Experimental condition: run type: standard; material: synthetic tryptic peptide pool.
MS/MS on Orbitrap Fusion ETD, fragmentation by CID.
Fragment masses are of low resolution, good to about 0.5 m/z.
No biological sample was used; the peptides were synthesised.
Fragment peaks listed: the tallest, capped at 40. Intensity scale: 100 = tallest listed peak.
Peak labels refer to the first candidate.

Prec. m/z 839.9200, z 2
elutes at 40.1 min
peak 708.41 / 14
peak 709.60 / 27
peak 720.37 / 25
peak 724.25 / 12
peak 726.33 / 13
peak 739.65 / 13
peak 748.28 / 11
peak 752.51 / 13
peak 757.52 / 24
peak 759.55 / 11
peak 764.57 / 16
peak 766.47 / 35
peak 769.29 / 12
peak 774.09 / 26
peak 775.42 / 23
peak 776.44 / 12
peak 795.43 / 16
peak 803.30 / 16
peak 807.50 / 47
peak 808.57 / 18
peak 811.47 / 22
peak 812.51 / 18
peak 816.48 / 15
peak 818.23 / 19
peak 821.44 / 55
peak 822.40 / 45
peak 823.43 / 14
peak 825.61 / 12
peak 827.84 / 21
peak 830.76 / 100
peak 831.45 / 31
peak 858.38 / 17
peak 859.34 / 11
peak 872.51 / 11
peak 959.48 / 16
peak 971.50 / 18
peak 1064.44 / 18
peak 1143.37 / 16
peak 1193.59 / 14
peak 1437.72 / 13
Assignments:
  720.37 y6
  807.50 y7 +S
  1064.44 y9 +EK
  1193.59 y10 +E
  1437.72 y12 +LM
  872.51 b7
  959.48 b8 +S
  1143.37 b10 +PS
  766.47 b13++ +FQL
  726.33 b6-H2O
  830.76 p-H2O++
  808.57 y7 isotope
Peptide call: QILMEEKSPSFQLE, very high, 99%
Theoretical neutral mass: 1677.8284 Da
Mass error: -1.7 ppm